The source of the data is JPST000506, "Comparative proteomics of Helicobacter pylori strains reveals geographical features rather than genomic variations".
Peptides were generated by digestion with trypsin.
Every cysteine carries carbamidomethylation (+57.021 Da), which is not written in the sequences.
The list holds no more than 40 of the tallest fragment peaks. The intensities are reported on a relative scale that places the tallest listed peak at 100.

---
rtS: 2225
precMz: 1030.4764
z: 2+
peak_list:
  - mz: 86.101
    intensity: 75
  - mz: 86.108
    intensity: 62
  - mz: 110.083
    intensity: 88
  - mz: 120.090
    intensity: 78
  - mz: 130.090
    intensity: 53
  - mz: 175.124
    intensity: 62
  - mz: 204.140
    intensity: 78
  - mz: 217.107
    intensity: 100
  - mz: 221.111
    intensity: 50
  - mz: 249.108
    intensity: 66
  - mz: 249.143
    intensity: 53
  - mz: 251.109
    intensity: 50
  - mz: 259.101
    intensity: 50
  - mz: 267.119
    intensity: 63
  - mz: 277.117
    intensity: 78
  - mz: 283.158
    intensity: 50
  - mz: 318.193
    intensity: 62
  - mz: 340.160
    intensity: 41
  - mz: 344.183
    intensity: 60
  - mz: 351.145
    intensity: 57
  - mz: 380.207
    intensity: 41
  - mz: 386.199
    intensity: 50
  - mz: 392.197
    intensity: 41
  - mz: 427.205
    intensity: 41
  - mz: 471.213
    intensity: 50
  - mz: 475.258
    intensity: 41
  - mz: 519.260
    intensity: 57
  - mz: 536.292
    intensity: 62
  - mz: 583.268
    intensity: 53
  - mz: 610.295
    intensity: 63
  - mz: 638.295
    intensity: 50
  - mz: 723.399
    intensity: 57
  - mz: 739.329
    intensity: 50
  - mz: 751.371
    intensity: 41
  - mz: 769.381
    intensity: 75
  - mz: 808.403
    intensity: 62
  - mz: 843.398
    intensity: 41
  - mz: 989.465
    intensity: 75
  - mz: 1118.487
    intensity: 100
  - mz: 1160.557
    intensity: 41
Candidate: EFLEHLGYEVFCAFNGK
Confidence: 90%
Share of listed intensity explained: 23%; Backbone bonds with an ion: 5 of 16; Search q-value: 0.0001; Protein's organism: Helicobacter pylori; Neutral mass: 2058.938 Da; Residues whose order the peaks leave open: E1-F2, L3-L6, G7-Y8, E9-V10, F11-C12, A13-K17
Matched peaks: {"277.12": "b(2)", "519.26": "y(5)-NH3", "536.29": "y(5)", "638.30": "b(5)-H2O", "751.37": "b(6)-H2O", "769.38": "b(6)", "808.40": "b(7)-H2O", "843.40": "y(7)", "989.47": "b(8)"}